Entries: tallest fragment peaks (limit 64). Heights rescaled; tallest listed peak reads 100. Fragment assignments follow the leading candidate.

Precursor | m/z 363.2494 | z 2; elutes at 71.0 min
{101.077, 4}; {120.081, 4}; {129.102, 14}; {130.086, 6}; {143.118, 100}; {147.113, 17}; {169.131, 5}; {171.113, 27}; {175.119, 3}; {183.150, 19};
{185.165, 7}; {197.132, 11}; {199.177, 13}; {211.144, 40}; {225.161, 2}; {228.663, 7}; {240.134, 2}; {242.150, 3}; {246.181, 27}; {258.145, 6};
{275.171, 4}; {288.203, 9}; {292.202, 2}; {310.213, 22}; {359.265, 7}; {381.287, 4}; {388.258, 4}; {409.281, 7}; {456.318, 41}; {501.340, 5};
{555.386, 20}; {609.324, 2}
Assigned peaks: [(147.113, "y_1"), (246.181, "y_2"), (359.265, "y_3"), (456.318, "y_4"), (228.663, "y_4^2+"), (555.386, "y_5"), (171.113, "b_2"), (129.102, "y_1-H2O"), (130.086, "y_1-NH3"), (143.118, "a_2"), (183.150, "int(PL-CO)"), (211.144, "int(PL)"), (310.213, "int(IVP)"), (409.281, "int(VPLV)")]
Candidates, best first:
1. GIVPLVK | firm, 99%
Modified residues: none
Calculated monoisotopic mass: 724.4847 Da
Precursor mass error: -0.6 ppm
Bonds covered: 5 of 6
Protein: Protein disulfide-isomerase A3 (PDIA3, Q8JG64)
Position in protein: 74-80
Organism: Gallus gallus
Order taken from the database: G1-I2

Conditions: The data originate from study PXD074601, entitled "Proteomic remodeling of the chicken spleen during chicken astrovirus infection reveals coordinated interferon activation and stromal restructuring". The sample was obtained from Gallus gallus. Experimental condition: strain: specific-pathogen-free White Leghorn; material: spleen; time: 4 days post-infection. Peptides were produced with trypsin as the protease. Instrument = Q Exactive.